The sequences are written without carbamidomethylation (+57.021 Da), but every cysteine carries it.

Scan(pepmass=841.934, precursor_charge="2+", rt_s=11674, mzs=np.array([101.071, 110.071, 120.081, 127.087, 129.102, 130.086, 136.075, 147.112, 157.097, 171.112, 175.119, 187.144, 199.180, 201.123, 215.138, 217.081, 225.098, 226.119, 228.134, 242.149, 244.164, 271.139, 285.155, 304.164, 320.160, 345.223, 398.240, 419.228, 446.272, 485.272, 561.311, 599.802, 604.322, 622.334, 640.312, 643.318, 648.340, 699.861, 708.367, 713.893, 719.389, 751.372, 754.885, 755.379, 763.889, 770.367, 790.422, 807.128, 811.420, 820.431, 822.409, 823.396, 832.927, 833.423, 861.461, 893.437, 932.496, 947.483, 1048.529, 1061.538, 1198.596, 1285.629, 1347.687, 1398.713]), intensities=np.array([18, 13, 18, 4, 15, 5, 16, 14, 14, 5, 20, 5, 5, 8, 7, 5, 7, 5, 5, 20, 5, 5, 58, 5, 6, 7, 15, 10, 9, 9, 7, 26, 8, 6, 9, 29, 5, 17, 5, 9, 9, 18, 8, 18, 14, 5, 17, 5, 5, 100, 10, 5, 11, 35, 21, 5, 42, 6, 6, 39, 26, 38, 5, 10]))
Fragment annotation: 101.071 immonium Q | 110.071 immonium H | 129.102 a1 | 157.097 b1 | 171.112 internal GL | 175.119 y1 | 187.144 internal IT-CO | 201.123 internal IS | 215.138 internal IT | 225.098 internal SH | 242.149 internal QI | 285.155 b2 | 345.223 y3 | 398.240 b3 | 446.272 y4 | 485.272 b4 | 599.802 y11++ | 604.322 b5-H2O | 622.334 b5 | 643.318 y12++ | 699.861 y13++ | 719.389 y6 | 751.372 b6 | 754.885 b14++ | 755.379 y14-NH3++ | 763.889 y14++ | 790.422 y7 | 822.409 b7 | 832.927 precursor-H2O++ | 833.423 precursor-NH3++ | 861.461 y8 | 932.496 y9 | 1061.538 y10 | 1198.596 y11 | 1285.629 y12 | 1398.713 y13
Possible identities:
1. (carb)-LQISHEAAACITGLR: 99%
PTMs: carbamylation on the N-terminus | Theoretical neutral mass: 1681.8570 Da | Precursor neutral mass: 1681.853 Da | Order not fixed by the main ion series: C10-I11, G13-L14

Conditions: The analysed material came from Homo sapiens. Conditions of this sample: material: cell line; strain: 59M. The proteins had been digested by trypsin. Ions fragmented via HCD.